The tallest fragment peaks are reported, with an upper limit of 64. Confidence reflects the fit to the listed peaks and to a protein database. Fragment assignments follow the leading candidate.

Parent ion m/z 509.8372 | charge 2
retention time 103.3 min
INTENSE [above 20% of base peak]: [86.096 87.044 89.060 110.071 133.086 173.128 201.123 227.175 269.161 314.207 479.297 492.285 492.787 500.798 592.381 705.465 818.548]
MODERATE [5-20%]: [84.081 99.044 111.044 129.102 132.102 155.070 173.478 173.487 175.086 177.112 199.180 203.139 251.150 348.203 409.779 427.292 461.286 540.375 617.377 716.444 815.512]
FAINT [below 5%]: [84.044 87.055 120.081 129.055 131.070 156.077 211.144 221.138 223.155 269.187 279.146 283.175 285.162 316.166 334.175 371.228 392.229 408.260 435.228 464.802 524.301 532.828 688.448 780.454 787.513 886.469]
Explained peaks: y1 +L = 132.102, y2 +H = 269.161, y4 +PI = 479.297, y5 +I = 592.381, y6 +L = 705.465, y7 +L = 818.548, y7++ = 409.779, b2 +SL = 201.123, b3 +L = 314.207, b4 +L = 427.292, b5 +I = 540.375, y2-H2O = 251.150, y4-H2O = 461.286, a2 = 173.128, internal LL-CO = 199.180, internal IP = 211.144, internal LL = 227.175, internal PIH = 348.203, L/I immonium = 86.096, H immonium = 110.071
Candidate: SLLLIPIHL - 99%
Modifications: none
Error: +1.2 ppm
Explained intensity: 59%
Bond coverage: 6 of 8
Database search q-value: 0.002
Protein: Sentrin-specific protease 5 (SENP5, Q96HI0)
Location: 635-643
Protein's organism: Homo sapiens
Measured neutral mass: 1017.660 Da
Residues whose order the peaks leave open: S1-L2, P6-I7

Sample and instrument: The sample was sourced from Homo sapiens. Experimental condition: run type: fraction series; strain: SK-N-MC expressing HLA-A*02:01; material: cells; health: Ewing sarcoma; treatment: interferon gamma; dose: 100 IU/mL; time: 24 h; extract: HLA class I peptides (bb7.2 immunoprecipitation); fraction: 9. Proteolytic digestion was not part of the sample preparation. Instrument: Orbitrap Fusion, HCD.